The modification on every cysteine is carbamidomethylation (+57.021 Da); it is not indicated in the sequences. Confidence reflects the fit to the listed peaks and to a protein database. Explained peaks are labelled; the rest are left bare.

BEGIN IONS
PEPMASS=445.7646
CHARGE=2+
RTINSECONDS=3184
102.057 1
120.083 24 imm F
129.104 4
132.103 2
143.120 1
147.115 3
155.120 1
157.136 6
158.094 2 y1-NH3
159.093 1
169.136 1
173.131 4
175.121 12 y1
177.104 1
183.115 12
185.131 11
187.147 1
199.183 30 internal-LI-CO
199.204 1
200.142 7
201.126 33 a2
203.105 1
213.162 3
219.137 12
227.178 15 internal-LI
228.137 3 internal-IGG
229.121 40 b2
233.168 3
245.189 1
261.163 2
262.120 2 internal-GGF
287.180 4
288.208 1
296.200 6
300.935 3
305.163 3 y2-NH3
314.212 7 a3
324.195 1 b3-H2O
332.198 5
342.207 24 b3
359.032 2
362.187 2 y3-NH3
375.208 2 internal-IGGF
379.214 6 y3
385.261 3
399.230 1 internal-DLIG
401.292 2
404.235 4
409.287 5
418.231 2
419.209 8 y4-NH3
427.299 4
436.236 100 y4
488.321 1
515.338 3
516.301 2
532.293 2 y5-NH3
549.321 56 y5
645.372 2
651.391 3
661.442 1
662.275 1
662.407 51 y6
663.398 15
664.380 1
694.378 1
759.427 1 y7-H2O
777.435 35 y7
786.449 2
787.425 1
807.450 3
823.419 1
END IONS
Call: LDLIGGFR 99%
Formula: C41H67N11O11
Mass error: +14.0 ppm
Cleavages seen: 6 of 7
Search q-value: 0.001
From protein: M42 family metallopeptidase (RAK27_07515, A0AAW9K5J0)
Position in protein: 85-92
Taxon: Carnobacterium maltaromaticum
Measured neutral mass: 889.515 Da
Residues whose order the peaks leave open: G6-F7

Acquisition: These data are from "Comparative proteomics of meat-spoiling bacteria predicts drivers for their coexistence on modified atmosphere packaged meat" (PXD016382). Recorded for this sample: material: bacterial cells; medium: meat simulation medium; time: exponential growth phase. The protease used was trypsin. Spectra were acquired by HCD fragmentation; the instrument was Q Exactive HF-X.